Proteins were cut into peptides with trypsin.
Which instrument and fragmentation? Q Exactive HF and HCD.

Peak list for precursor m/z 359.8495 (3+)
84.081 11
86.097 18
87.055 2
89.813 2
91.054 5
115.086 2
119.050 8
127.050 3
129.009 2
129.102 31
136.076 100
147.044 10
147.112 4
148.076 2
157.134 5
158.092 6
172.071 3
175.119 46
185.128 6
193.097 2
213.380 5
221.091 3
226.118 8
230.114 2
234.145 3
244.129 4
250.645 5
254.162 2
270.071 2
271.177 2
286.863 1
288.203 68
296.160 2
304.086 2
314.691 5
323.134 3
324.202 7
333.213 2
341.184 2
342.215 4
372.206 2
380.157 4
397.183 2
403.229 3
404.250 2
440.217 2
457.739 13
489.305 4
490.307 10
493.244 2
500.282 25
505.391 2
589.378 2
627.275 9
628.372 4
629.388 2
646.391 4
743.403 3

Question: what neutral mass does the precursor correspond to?
Using (m/z − 1.00728) × 3, the mass is 1076.527 Da.

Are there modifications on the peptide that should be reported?
No, there is none to report.

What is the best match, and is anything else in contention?
- YGNDKPDIR [99%]

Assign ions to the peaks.
175.119 (y(1)), 288.203 (y(2)), 403.229 (y(3)), 500.282 (y(4)), 250.645 (y(4)++), 628.372 (y(5)), 314.691 (y(5)++), 743.403 (y(6)), 372.206 (y(6)++), 457.739 (y(8)++), 221.091 (b(2)), 158.092 (y(1)-NH3), 271.177 (y(2)-NH3), 193.097 (a(2)), 172.071 (int GN), 244.129 (int DK), 341.184 (int DKP), 84.081 (imm. K-NH3), 86.097 (imm. L/I), 87.055 (imm. N), 136.076 (imm. Y)